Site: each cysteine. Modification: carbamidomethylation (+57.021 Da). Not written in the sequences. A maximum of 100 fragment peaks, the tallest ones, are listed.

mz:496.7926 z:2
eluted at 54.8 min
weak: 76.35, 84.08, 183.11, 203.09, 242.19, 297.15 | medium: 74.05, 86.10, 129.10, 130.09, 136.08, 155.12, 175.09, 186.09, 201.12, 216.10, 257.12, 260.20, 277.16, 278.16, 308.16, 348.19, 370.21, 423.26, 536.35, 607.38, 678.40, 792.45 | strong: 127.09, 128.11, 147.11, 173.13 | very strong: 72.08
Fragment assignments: 72.08 [V immonium] | 84.08 [K-NH3 immonium] | 86.10 [L/I immonium] | 129.10 [y(1)-H2O] | 130.09 [y(1)-NH3] | 136.08 [Y immonium] | 147.11 [y(1)] | 173.13 [a(2)] | 183.11 [b(2)-H2O] | 186.09 [int(NA)] | 201.12 [b(2)] | 257.12 [int(NAA)] | 260.20 [y(2)] | 277.16 [int(LY)] | 297.15 [b(3)-H2O] | 370.21 [int(NAAL)] | 423.26 [y(3)] | 536.35 [y(4)] | 607.38 [y(5)] | 792.45 [y(7)]
Possible identities:
1. VTNAALYLK - confident
Theoretical neutral mass: 991.5702 Da; Mass error: +0.4 ppm; Explained intensity: 67%; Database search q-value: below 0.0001; Taxon: Streptococcus pneumoniae; Stretches of unproven order: V1-T2, N3-A4

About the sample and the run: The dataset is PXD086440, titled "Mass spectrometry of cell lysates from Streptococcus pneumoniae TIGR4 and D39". The study covers Streptococcus pneumoniae TIGR4 and Streptococcus pneumoniae D39. Cleaved with trypsin. These spectra were measured on Q Exactive HF.